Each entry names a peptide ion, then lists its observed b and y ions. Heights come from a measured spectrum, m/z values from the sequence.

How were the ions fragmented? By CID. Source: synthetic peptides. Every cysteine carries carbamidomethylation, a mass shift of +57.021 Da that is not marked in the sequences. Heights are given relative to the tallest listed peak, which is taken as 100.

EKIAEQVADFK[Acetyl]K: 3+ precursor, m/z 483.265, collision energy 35
147.113 2 y1
258.145 1 b2
286.158 2 b5 2+
290.160 6 y4 2+
317.218 3 y2
325.679 37 y5 2+
350.187 5 b6 2+
375.213 21 y6 2+
399.721 21 b7 2+
435.240 31 b8 2+
439.243 10 y7 2+
442.266 1 b4
464.287 19 y3
503.764 2 y8 2+
539.282 1 y9 2+
571.309 3 b5
579.314 83 y4
595.824 3 y10 2+
650.351 100 y5
651.340 38 b11 2+
699.367 8 b6
749.419 18 y6
798.436 7 b7
1131.568 1 b10

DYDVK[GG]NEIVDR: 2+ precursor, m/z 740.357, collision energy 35
279.098 13 b2
290.146 22 y2
389.214 41 y3
394.124 66 b3
493.193 19 b4
494.265 23 y7 2+
502.298 35 y4
543.799 54 y8 2+
601.312 66 y9 2+
631.341 21 y5
682.844 100 y10 2+
745.384 24 y6
849.374 6 b6
978.416 10 b7
987.522 91 y7
1086.590 15 y8
1091.500 18 b8
1190.569 16 b9
1201.617 8 y9
1305.596 9 b10

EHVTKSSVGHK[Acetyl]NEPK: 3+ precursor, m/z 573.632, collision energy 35
244.166 47 y2
267.109 14 b2
366.177 12 b3
397.711 8 y6 2+
426.222 15 y7 2+
434.730 1 b8 2+
463.241 2 b9 2+
467.225 2 b4
475.756 3 y8 2+
487.251 5 y4
519.272 5 y9 2+
531.770 3 b10 2+
562.788 26 y10 2+
595.320 1 b5
616.823 2 b11 2+
626.836 13 y11 2+
657.357 12 y5
673.844 7 b12 2+
677.360 70 y12 2+
726.894 100 y13 2+
738.365 36 b13 2+
769.384 1 b7
786.892 8 b14 2+
794.416 6 y6
795.423 4 y14 2+
851.437 12 y7
868.452 2 b8
925.474 1 b9

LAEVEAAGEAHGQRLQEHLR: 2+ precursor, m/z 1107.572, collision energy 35
314.171 2 b3
413.239 3 b4
425.262 27 y3
542.282 3 b5
554.305 11 y4
613.319 5 b6
637.347 4 y10 2+
672.866 53 y11 2+
682.363 7 y5
684.356 7 b7
710.352 4 b14 2+
737.387 8 y12 2+
741.378 2 b8
765.898 12 y13 2+
766.894 3 b15 2+
795.447 26 y6
801.416 9 y14 2+
836.935 95 y15 2+
870.420 9 b9
895.445 17 b17 2+
901.456 3 y16 2+
941.457 8 b10
951.548 100 y7
963.974 22 b18 2+
1015.512 17 y18 2+
1020.516 20 b19 2+
1051.030 24 y19 2+
1078.516 19 b11
1079.607 21 y8
1135.538 8 b12
1136.628 8 y9
1263.596 3 b13
1273.687 4 y10
1344.724 14 y11
1419.698 11 b14
1473.767 2 y12
1530.788 2 y13
1532.782 3 b15
1660.840 10 b16
1789.883 42 b17
1926.942 3 b18

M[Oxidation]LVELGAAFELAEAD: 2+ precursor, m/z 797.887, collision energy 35
334.124 8 y3
360.195 26 b3
405.162 5 y4
489.238 18 b4
518.246 18 y5
602.322 18 b5
647.288 38 y6
659.343 23 b6
730.380 100 b7
801.417 8 b8
865.394 21 y8
936.431 10 y9
948.486 26 b9
993.452 18 y10
1077.529 28 b10
1106.536 15 y11
1190.613 21 b11
1235.579 41 y12
1261.650 15 b12
1334.647 5 y13
1390.692 23 b13

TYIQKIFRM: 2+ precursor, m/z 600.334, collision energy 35
265.118 32 b2
306.159 8 y2
317.682 16 b5 2+
347.707 2 y5 2+
378.202 9 b3
411.736 4 y6 2+
447.758 2 b7 2+
453.228 26 y3
468.278 50 y7 2+
506.261 7 b4
525.808 100 b8 2+
549.810 8 y8 2+
566.312 41 y4
634.356 3 b5
694.407 37 y5
747.440 11 b6
822.465 37 y6
894.508 4 b7
935.549 21 y7
1050.609 16 b8

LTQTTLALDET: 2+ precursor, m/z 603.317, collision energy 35
215.139 1 b2
249.108 4 y2
343.198 2 b3
364.135 42 y3
444.245 8 b4
477.219 43 y4
545.293 19 b5
548.256 74 y5
658.377 61 b6
661.340 23 y6
729.414 44 b7
762.388 9 y7
842.498 100 b8
863.436 5 y8
957.525 12 b9
991.494 1 y9
1086.568 16 b10
1092.542 1 y10

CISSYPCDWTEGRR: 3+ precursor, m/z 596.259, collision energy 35
274.122 5 b2
361.154 3 b3
402.709 3 y6 2+
448.186 12 b4
517.284 2 y4
540.238 7 y8 2+
588.764 11 y9 2+
670.296 6 y10 2+
713.812 7 y11 2+
757.328 100 y12 2+
804.411 2 y6
813.870 1 y13 2+

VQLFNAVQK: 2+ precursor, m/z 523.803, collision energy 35
228.134 42 b2
275.171 3 y2
341.218 16 b3
374.240 4 y3
410.240 2 y7 2+
445.277 5 y4
474.269 10 y8 2+
488.287 5 b4
559.320 12 y5
602.330 2 b5
673.367 6 b6
706.388 39 y6
772.435 2 b7
819.472 100 y7
900.494 6 b8

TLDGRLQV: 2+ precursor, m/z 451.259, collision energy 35
215.139 30 b2
330.166 6 b3
359.229 1 y3
392.719 24 b7 2+
400.735 2 y7 2+
543.289 2 b5
572.352 9 y5
656.373 3 b6
687.378 100 y6
784.431 7 b7

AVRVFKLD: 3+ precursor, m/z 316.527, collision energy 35
134.045 2 y1
164.111 2 b3 2+
171.113 8 b2
213.645 1 b4 2+
247.129 1 y2
261.650 2 y4 2+
287.179 2 b5 2+
327.214 3 b3
375.224 5 y3
389.235 100 y6 2+
407.769 5 b7 2+
426.282 1 b4
438.769 71 y7 2+
522.292 7 y4

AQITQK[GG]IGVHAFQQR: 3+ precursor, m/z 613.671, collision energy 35
200.103 17 b2
303.178 1 y2
313.187 6 b3
393.704 5 y6 2+
414.235 3 b4
431.236 2 y3
443.238 3 y7 2+
471.749 20 y8 2+
527.306 2 b9 2+
528.291 14 y9 2+
542.293 2 b5
578.305 8 y4
595.836 5 b10 2+
631.354 2 b11 2+
649.342 20 y5
704.888 8 b12 2+
713.389 18 y11 2+
763.913 100 y12 2+
784.431 3 b6
786.401 8 y6
820.455 63 y13 2+
897.515 3 b7
942.490 2 y8
1053.605 2 b9

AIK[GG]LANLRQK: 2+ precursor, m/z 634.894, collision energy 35
275.171 2 y2
329.703 3 y5 2+
421.764 2 y7 2+
427.266 42 b3
431.272 17 y3
497.811 5 b8 2+
540.350 13 b4
542.833 100 y8 2+
544.357 15 y4
561.841 7 b9 2+
599.375 13 y9 2+
611.388 10 b5
658.399 27 y5
725.430 3 b6
729.437 55 y6
838.515 5 b7
842.521 69 y7
994.616 13 b8
1084.659 8 y8
1122.674 6 b9